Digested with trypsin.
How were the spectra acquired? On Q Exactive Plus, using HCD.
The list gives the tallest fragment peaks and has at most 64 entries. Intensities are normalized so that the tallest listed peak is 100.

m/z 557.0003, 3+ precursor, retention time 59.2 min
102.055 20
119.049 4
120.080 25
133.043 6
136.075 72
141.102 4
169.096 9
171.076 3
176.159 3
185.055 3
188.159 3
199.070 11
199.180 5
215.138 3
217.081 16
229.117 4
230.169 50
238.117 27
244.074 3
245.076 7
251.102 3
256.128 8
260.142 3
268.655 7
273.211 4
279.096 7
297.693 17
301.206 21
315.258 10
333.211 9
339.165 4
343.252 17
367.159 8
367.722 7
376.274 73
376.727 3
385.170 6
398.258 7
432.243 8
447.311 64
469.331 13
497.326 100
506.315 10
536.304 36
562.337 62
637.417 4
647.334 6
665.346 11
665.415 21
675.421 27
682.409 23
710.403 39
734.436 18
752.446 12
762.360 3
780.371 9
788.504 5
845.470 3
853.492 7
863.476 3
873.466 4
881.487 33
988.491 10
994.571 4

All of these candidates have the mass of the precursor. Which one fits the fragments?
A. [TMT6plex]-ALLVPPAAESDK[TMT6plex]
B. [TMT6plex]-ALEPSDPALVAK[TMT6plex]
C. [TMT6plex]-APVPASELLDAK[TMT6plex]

[TMT6plex]-APVPASELLDAK[TMT6plex], candidate C.

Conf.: confident, 99%
Assignments: 376.274: y1 +K[TMT6plex], 447.311: y2 +A, 562.337: y3 +D, 675.421: y4 +L, 788.504: y5 +L, 301.206: b1 +[TMT6plex]-A, 398.258: b2 +P, 497.326: b3 +V, 665.415: b5 +PA, 752.446: b6 +S, 881.487: b7 +E, 994.571: b8 +L, 734.436: b6-H2O, 863.476: b7-H2O, 273.211: a1, 469.331: a3, 637.417: a5, 853.492: a7, 141.102: int. PA-CO, 169.096: int. PA, 199.070: int. SE-H2O, 217.081: int. SE, 229.117: int. LD, 238.117: int. PAS-H2O, 256.128: int. PAS, 385.170: int. PASE, 102.055: Imm-E, 230.169: whole tag